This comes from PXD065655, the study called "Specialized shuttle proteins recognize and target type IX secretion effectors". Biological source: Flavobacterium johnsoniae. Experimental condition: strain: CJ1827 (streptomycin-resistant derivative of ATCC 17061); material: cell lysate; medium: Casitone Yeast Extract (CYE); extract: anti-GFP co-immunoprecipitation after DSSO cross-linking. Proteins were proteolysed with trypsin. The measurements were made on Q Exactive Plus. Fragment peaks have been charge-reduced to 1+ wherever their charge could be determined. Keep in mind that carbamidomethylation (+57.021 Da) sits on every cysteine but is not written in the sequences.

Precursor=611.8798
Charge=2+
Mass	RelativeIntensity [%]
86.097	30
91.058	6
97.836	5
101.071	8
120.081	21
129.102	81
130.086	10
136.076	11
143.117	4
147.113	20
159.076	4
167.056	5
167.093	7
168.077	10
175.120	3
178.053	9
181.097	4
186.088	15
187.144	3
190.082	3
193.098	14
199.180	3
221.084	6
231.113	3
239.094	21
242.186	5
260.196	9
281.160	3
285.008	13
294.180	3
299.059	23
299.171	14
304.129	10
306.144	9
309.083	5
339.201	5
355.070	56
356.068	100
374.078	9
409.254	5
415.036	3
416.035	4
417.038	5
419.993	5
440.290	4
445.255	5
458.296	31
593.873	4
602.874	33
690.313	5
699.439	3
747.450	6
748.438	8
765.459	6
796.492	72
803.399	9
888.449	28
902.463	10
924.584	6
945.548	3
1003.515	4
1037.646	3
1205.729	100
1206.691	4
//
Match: QGIKPLQPTLK
Confidence: 99%
Chemical formula: C56H99N15O15
Theoretical neutral mass: 1221.7445 Da
Intensity explained: 42%
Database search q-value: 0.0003
Neutral mass: 1221.745 Da
Ion assignments: 147.11: y1+ | 260.20: y2+ | 458.30: y4+ | 699.44: y6+ | 796.49: y7+ | 924.58: y8+ | 186.09: b2+ | 299.17: b3+ | 765.46: b7+ | 129.10: y1-H2O+ | 130.09: y1-NH3+ | 242.19: y2-H2O+ | 440.29: y4-H2O+ | 168.08: b2-H2O+ | 281.16: b3-H2O+ | 409.25: b4-H2O+ | 747.45: b7-H2O+ | 748.44: b7-NH3+ | 945.55: b9-H2O+ | 101.07: a1+ | 602.87: precursor-H2O++ | 339.20: int(PLQ) | 86.10: immonium L/I